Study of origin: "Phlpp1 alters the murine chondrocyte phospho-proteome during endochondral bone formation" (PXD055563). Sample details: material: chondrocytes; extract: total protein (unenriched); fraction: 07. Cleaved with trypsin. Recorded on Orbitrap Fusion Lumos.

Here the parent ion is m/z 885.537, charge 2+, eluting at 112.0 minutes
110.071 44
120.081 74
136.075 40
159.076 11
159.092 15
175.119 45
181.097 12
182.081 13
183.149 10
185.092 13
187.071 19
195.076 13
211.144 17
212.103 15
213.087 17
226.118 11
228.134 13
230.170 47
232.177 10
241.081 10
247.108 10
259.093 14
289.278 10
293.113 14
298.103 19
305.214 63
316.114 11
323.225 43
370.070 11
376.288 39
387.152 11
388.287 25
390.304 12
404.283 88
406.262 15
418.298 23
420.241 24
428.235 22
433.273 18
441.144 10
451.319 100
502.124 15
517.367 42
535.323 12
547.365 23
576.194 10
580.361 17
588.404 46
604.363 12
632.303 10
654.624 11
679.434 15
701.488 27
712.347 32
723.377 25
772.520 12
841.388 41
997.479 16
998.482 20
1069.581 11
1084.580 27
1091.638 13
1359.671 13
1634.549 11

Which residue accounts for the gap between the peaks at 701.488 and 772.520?
Delta = 71.032; match: alanine (A) (residue mass 71.037).

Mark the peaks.
451.319 -> y1 +K[TMTpro]; 580.361 -> y2 +E; 679.434 -> y3 +V; 1069.581 -> y7; 404.283 -> b1 +[TMTpro]-V; 517.367 -> b2 +L; 588.404 -> b3 +A; 701.488 -> b4 +L; 772.520 -> b5 +A; 1091.638 -> b8 +GFD; 376.288 -> a1; 120.081 -> immonium F; 305.214 -> tag ion

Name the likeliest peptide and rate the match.
[TMTpro]-VLALAGFDVEK[TMTpro] 99%

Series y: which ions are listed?
y1, y2, y3 and y7.

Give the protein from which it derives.
Protein LZIC (Lzic, Q8K3C3), residues 177 to 187.

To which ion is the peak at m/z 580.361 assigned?
Peak at m/z 580.361, assigned y2: the last 2 residues (EK), charge 1+.

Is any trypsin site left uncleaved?
Missed cleavages: none.